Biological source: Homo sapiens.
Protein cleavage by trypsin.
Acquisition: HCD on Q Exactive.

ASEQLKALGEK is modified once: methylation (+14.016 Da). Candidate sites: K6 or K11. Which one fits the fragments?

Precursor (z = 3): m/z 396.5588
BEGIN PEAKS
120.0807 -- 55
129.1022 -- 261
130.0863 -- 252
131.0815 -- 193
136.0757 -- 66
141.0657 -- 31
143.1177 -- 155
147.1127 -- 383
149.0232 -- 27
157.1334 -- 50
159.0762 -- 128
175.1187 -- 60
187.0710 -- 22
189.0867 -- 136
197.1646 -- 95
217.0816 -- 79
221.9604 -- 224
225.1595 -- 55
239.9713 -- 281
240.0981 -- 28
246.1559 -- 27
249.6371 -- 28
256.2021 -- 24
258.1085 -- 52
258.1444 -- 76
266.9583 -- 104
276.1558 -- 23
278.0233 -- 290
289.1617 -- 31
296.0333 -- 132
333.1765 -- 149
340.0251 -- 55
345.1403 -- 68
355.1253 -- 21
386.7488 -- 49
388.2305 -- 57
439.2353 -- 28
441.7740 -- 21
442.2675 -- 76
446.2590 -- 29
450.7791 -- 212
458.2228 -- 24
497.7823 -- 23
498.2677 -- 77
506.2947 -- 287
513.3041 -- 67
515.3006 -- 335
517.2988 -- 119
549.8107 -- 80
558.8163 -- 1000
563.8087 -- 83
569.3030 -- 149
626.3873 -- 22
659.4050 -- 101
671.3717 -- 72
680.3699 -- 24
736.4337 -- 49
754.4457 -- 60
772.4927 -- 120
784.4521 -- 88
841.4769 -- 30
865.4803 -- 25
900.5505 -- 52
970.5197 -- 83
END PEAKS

Take y1 at 147.1127, y3 at 333.1765 and y5 at 517.2988: this evidence fits K6 and not K11. The modification is placed on K6, which gives ASEQLK(+14.02)ALGEK.

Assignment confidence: very likely, 90%
Assignments:
m/z 147.1127: y1
m/z 276.1558: y2
m/z 333.1765: y3
m/z 446.2590: y4
m/z 517.2988: y5
m/z 659.4050: y6
m/z 772.4927: y7
m/z 386.7488: y7^2
m/z 900.5505: y8
m/z 450.7791: y8^2
m/z 515.3006: y9^2
m/z 558.8163: y10^2
m/z 159.0762: b2
m/z 671.3717: b6
m/z 129.1022: y1-H2O
m/z 130.0863: y1-NH3
m/z 258.1444: y2-H2O
m/z 441.7740: y8-H2O^2
m/z 442.2675: y8-NH3^2
m/z 506.2947: y9-H2O^2
m/z 549.8107: y10-H2O^2
m/z 141.0657: b2-H2O
m/z 131.0815: a2
m/z 187.0710: GE internal
m/z 189.0867: SE-CO internal
m/z 217.0816: SE internal
m/z 240.0981: EQ-H2O internal
m/z 256.2021: LK(+14.02) internal
m/z 258.1085: EQ internal
m/z 345.1403: SEQ internal
m/z 458.2228: SEQL internal
m/z 513.3041: EQLK(+14.02) internal